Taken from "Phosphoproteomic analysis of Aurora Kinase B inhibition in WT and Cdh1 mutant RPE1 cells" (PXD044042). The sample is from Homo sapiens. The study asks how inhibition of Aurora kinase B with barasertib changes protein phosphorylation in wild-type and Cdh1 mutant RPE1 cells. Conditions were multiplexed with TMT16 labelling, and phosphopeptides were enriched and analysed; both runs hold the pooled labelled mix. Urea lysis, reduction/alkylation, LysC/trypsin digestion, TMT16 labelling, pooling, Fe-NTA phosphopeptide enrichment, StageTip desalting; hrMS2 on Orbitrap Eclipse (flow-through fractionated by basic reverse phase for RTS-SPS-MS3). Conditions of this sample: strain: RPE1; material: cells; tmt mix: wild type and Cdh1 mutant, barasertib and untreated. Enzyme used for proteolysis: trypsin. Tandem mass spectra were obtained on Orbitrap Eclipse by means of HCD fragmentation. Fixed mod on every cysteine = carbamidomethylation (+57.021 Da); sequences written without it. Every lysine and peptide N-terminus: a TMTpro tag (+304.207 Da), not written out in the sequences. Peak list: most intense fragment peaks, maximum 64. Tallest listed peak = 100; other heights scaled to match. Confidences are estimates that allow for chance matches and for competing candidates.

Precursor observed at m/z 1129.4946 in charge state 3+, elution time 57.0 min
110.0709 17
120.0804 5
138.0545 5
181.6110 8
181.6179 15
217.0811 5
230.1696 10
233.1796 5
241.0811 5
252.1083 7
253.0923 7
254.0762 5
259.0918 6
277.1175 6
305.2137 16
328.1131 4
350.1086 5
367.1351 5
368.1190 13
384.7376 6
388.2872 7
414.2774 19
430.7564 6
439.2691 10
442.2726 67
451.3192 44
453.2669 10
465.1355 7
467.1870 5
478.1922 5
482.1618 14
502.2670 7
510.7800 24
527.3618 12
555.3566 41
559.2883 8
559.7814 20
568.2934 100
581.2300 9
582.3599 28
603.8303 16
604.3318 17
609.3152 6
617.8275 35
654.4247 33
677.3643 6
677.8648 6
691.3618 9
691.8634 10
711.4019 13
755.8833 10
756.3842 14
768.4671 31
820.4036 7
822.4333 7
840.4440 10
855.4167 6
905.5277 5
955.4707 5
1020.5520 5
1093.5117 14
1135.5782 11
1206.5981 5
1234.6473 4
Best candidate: HIVNHDDVFEESEELS(ph)S(ph)DEEMK [0.60]; or HIVNHDDVFEES(ph)EELSS(ph)DEEMK [0.20]; or HIVNHDDVFEES(ph)EELS(ph)SDEEMK [0.20]
Taxon: Homo sapiens
Precursor neutral mass: 3385.462 Da
Labelled peaks, taking the likeliest candidate:
  451.3192 y1 +K
  582.3599 y2 +M
  711.4019 y3 +E
  840.4440 y4 +E
  955.4707 y5 +D
  442.2726 b1 +H
  555.3566 b2 +I
  654.4247 b3 +V
  768.4671 b4 +N
  384.7376 b4++
  905.5277 b5 +H
  453.2669 b5++
  1020.5520 b6 +D
  510.7800 b6++
  1135.5782 b7 +D
  568.2934 b7++
  1234.6473 b8 +V
  617.8275 b8++
  691.3618 b9++ +F
  755.8833 b10++ +E
  820.4036 b11++ +E
  822.4333 y4-H2O
  502.2670 b6-NH3++
  559.2883 b7-H2O++
  559.7814 b7-NH3++
  609.3152 b8-NH3++
  414.2774 a1
  527.3618 a2
  217.0811 int ES
  241.0811 int EE-H2O
  252.1083 int NH
  253.0923 int HD
  259.0918 int EE
  277.1175 int FE
  367.1351 int NHD
  368.1190 int HDD
  467.1870 int HDDV
  482.1618 int NHDD
  110.0709 imm. H
  120.0804 imm. F
  305.2137 tag ion
  691.8634 b9++ iso1
  756.3842 b10++ iso1